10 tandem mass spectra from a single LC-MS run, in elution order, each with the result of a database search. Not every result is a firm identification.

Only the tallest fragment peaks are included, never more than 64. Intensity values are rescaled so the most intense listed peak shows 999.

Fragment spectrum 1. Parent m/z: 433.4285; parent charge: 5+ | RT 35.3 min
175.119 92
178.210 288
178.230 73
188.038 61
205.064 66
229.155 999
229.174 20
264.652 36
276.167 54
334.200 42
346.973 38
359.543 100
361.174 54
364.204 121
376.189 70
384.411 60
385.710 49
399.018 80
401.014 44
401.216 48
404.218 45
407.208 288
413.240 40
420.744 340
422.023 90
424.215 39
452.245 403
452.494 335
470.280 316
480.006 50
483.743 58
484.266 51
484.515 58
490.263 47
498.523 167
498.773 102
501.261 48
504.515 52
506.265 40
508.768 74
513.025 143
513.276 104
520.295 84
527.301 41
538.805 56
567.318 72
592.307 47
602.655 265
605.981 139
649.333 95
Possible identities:
1. DK(gg)ADRTQTGHVLGNPQRR 0.90
Theoretical neutral mass: 2162.1053 Da
Precursor error: +0.4 ppm
Bonds covered: 7 of 17
Protein's organism: Homo sapiens
Residues the ladder does not order: D1-K2, A3-T8, G13-R17
Identified fragments: 175.119 is y1+, 359.543 is y9+++, 364.204 is y6++, 401.216 is a3+, 420.744 is y7++, 470.280 is y8++, 538.805 is y9++, 567.318 is y10++, 602.655 is y16+++

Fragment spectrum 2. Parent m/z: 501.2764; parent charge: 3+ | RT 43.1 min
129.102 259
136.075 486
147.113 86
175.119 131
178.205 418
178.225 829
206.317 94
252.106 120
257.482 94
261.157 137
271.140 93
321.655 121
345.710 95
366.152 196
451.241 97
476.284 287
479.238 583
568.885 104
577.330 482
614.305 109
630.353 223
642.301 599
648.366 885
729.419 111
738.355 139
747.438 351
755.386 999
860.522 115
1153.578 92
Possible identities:
1. HNNLYLVATSK(gg)K 0.95
Theoretical neutral mass: 1500.8049 Da
Precursor error: +1.7 ppm
Bonds covered: 9 of 11
Protein's organism: Homo sapiens
Residues the ladder does not order: H1-N2, S10-K11
Identified fragments: 129.102 is y1-H2O+, 136.075 is imm. Y, 147.113 is y1+, 252.106 is b2+, 321.655 is b5++, 366.152 is b3+, 451.241 is a4+, 476.284 is y3+, 479.238 is b4+, 577.330 is y4+, 614.305 is a5+, 630.353 is y5-H2O+, 642.301 is b5+, 648.366 is y5+, 729.419 is y6-H2O+, 738.355 is b6-NH3+, 747.438 is y6+, 755.386 is b6+, 860.522 is y7+

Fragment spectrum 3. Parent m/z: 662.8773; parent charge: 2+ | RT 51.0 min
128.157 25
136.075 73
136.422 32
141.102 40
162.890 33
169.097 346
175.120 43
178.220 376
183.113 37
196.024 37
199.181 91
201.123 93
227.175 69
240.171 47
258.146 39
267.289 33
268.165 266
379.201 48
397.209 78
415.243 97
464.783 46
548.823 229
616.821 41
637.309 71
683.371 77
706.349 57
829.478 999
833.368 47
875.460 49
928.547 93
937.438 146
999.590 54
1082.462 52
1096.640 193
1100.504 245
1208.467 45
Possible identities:
1. EVPAVPETLK(gg)K 0.60
2. EVPAVPETLKK(gg) 0.30
Positional isomers that this scan does not fully resolve.
Protein's organism: Homo sapiens
Identified fragments for the leading candidate: 141.102 is internal PA-CO, 169.097 is internal PA, 201.123 is a2+, 268.165 is internal VPA, 379.201 is b4-H2O+, 397.209 is b4+, 415.243 is y6++, 464.783 is y7++, 548.823 is y9++, 683.371 is internal PETLK(gg), 829.478 is y6+, 928.547 is y7+, 999.590 is y8+, 1096.640 is y9+

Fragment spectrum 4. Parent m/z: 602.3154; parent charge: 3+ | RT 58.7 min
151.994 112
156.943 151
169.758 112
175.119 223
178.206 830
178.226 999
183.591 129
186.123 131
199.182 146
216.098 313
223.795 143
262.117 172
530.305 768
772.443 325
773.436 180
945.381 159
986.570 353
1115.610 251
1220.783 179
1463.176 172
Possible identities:
1. TNNFNVETLK(gg)GQAVR 0.90
Theoretical neutral mass: 1803.9228 Da
Precursor error: +0.9 ppm
Bonds covered: 6 of 14
Residues the ladder does not order: T1-N2, N3-V6, T8-L9, G11-V14
Identified fragments: 175.119 is y1+, 216.098 is b2+, 530.305 is y5+, 772.443 is y6+, 986.570 is y8+, 1115.610 is y9+

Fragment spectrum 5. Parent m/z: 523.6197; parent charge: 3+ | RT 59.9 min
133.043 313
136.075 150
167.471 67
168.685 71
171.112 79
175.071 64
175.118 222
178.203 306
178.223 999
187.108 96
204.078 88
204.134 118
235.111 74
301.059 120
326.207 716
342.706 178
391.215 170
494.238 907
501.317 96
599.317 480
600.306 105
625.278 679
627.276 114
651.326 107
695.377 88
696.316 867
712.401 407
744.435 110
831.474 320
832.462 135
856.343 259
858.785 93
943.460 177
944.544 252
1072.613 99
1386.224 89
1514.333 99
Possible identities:
1. VSFYQLSGK(gg)QIGK 0.75
2. VSFYQLSGKQIGK(gg) 0.15
Positional isomers that this scan does not fully resolve.
Protein's organism: Homo sapiens
Identified fragments for the leading candidate: 136.075 is imm. Y, 187.108 is b2+, 204.134 is y2+, 744.435 is y6+, 831.474 is y7+, 944.544 is y8+, 1072.613 is y9+

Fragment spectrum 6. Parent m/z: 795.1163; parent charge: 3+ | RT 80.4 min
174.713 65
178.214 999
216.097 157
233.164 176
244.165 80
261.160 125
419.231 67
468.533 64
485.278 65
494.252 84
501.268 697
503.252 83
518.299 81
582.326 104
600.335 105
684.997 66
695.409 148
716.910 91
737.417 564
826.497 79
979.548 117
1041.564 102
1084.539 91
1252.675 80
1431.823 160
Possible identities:
1. FLSAVLAAQK(gg)AQSQLLVPEQK 0.90
Theoretical neutral mass: 2382.3271 Da
Precursor error: -0.0 ppm
Bonds covered: 6 of 20
Protein's organism: Homo sapiens
Residues the ladder does not order: F1-L2, S3-A4, L6-Q14, P18-K21
Identified fragments: 233.164 is a2+, 261.160 is b2+, 419.231 is b4+, 501.268 is y4+, 518.299 is b5+, 582.326 is y5-H2O+, 600.335 is y5+, 695.409 is y6-H2O+, 826.497 is y7+

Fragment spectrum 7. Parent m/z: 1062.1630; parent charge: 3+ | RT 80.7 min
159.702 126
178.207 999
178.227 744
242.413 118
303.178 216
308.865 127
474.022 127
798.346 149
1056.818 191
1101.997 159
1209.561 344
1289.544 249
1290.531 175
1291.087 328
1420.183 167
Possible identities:
1. DFVNKYTDLDSELK(gg)IMC(cam)TVDHQDQR 0.60
Identified fragments: 303.178 is y2+, 798.346 is y6+, 1209.561 is y19++, 1289.544 is y10+, 1291.087 is y20++

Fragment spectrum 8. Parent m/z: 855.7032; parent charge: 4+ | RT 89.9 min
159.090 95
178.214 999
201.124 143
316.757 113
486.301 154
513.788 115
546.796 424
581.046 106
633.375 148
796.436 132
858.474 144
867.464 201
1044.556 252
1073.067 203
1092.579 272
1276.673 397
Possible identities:
1. DIVHKPGPIVLTVAK(gg)C(cam)WDPSPQAYFTLPR 0.30
2. DIVHK(gg)PGPIVLTVAKC(cam)WDPSPQAYFTLPR 0.25
Positional isomers that this scan does not fully resolve.
Identified fragments for the leading candidate: 159.090 is imm. W, 201.124 is a2+, 486.301 is y4+, 546.796 is y9++, 633.375 is y5+, 796.436 is y6+, 867.464 is y7+, 1092.579 is y9+, 1276.673 is y11+

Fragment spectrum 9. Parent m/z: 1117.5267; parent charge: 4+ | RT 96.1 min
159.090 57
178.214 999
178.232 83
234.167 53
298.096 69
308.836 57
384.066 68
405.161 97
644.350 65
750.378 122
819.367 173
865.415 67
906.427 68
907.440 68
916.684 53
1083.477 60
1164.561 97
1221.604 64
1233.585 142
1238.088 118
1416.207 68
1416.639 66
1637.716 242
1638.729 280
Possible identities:
1. HC(cam)LPTLADAK(gg)GLQDTGGTVNYFWGIPFC(cam)PDGVDPNQYTK 0.60
Identified fragments: 159.090 is imm. W, 298.096 is b2+, 405.161 is internal PFC(cam), 750.378 is y6+, 819.367 is y14++, 865.415 is y7+, 906.427 is b24+++, 1221.604 is b10+, 1233.585 is y11+, 1637.716 is y14+, 1638.729 is y14+ iso1

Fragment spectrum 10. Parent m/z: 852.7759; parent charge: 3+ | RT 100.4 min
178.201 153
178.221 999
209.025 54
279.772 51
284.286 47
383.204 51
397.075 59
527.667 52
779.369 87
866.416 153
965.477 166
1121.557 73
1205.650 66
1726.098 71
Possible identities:
1. GFFK(gg)VLGQLTETGVVSPEQFMK 0.60
Identified fragments: 779.369 is y6+, 866.416 is y7+, 965.477 is y8+, 1121.557 is y10+, 1205.650 is b10+

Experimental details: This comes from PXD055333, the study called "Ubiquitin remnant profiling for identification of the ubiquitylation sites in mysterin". Organism(s): Homo sapiens. Experimental condition: strain: HEK293T; material: cells; genotype: mysterin wild type overexpression; extract: K-ε-GG ubiquitin remnant peptide enrichment. Digest: trypsin. Data were collected with HCD fragmentation on Orbitrap Fusion Lumos.